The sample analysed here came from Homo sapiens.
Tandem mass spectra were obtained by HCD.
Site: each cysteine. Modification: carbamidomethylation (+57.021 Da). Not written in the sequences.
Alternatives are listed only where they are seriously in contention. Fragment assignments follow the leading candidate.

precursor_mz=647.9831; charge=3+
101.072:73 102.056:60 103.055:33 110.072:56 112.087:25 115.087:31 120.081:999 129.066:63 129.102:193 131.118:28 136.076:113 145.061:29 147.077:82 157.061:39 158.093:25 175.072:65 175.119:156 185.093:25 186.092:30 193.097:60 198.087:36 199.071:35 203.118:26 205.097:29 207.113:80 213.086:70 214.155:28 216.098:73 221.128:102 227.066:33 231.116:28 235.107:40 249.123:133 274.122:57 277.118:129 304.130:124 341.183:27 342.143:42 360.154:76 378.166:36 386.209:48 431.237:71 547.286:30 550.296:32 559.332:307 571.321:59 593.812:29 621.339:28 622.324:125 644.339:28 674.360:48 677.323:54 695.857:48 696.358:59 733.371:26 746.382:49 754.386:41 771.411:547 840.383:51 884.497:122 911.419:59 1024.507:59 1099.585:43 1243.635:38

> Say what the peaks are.
y1 = 175.119; y4 = 431.237; y5 = 559.332; y6 = 674.360; y7 = 771.411; y7^2+ = 386.209; y8 = 884.497; y10 = 1099.585; y10^2+ = 550.296; y11^2+ = 593.812; y12 = 1243.635; y12^2+ = 622.324; y13^2+ = 695.857; y14^2+ = 746.382; b2 = 175.072; y1-17 = 158.093; y7-17 = 754.386; b2-18 = 157.061; b3-18 = 304.130; a2 = 147.077; GA internal = 129.066; GS internal = 145.061; PD-28 internal = 185.093; SQ-18 internal = 198.087; FG internal = 205.097; SF-28 internal = 207.113; PD internal = 213.086; SQ internal = 216.098; TF-28 internal = 221.128; SF internal = 235.107; TF internal = 249.123; FE internal = 277.118; PDK internal = 341.183; GSSQ internal = 360.154; FET internal = 378.166; Q immonium = 101.072; E immonium = 102.056; R-17 immonium = 112.087; F immonium = 120.081; y13^2+ 13C = 696.358

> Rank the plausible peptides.
#1 SSFETFGSSQLPDKGAQR (0.99)

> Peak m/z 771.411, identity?
The peak at m/z 771.411 is assigned to y7, which represents the last 7 residues (PDKGAQR), charge 1+.

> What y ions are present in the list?
y1, y4, y5, y6, y7, y8, y10, y11, y12, y13 and y14.